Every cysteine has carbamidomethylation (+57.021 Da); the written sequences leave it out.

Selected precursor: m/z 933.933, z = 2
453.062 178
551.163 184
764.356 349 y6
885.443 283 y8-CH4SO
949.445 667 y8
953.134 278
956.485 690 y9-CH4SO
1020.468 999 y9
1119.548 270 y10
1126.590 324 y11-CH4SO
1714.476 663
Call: GTNSDTTAVAANVVM(ox)DER
Estimated confidence: tentative

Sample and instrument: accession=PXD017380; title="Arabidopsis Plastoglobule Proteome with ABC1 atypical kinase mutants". The specimen is from Arabidopsis thaliana. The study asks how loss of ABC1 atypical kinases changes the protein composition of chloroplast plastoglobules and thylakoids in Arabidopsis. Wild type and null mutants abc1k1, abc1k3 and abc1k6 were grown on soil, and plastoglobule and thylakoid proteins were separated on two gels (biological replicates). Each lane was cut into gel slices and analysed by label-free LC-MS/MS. Experimental condition: strain: Col-0; time: 2.5 weeks growth; medium: soil, 16 hour photoperiod. Proteins were subjected to digestion with trypsin. Instrument | Q Exactive.